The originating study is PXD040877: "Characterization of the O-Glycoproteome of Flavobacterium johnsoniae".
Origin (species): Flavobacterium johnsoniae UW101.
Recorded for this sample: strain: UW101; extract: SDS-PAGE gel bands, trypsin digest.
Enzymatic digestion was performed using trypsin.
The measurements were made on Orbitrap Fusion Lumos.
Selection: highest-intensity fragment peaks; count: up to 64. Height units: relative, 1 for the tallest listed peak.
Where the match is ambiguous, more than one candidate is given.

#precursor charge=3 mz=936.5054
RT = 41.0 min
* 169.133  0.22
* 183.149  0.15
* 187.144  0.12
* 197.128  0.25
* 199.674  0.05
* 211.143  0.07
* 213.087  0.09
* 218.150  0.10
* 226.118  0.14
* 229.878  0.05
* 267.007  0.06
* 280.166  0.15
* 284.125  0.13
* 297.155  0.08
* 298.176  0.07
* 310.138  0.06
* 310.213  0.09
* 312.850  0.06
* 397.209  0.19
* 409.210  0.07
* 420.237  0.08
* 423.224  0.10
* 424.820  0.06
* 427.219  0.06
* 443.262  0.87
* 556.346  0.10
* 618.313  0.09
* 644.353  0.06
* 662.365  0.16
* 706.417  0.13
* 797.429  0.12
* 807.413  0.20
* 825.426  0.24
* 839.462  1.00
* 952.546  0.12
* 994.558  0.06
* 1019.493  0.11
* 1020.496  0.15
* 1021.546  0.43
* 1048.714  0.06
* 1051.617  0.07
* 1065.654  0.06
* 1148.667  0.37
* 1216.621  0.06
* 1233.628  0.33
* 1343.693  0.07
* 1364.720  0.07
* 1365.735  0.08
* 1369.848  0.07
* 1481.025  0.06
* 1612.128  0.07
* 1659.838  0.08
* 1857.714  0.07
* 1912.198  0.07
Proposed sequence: TLGPVGHYPVPDPISEPVLPGEIPQAK 90%
Calculated monoisotopic mass: 2806.4905 Da
Error: +1.4 ppm
Share of listed intensity explained: 77%
Bond coverage: 11 of 26
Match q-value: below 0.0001
Protein match: Uncharacterized protein (Fjoh_2059, A5FI83)
Residues: 2049-2075
Taxon: Flavobacterium johnsoniae
Precursor neutral mass: 2806.494 Da
Order not shown by the fragments: T1-H7, P9-V10, P11-D12, P13-E16, P20-E22, P24-Q25, A26-K27
Fragment matches:
839.462  y8
443.262  y4
1021.546  b10
1148.667  y11
1233.628  b12
197.128  b2-H2O
825.426  b8
807.413  b8-H2O
397.209  internal LPGE
662.365  b7
183.149  internal PI-CO
280.166  internal PIS-H2O
226.118  internal PQ
284.125  internal PGE
187.144  a2
952.546  y9
797.429  a8
218.150  y2
423.224  internal PDPI
556.346  y5
213.087  internal PD
310.213  internal PVL
420.237  y8++
297.155  internal PQA
1659.838  b16
298.176  internal PIS
211.143  internal PI
409.210  internal PVPD
1051.617  y10
310.138  internal PDP
644.353  b7-H2O
427.219  internal PISE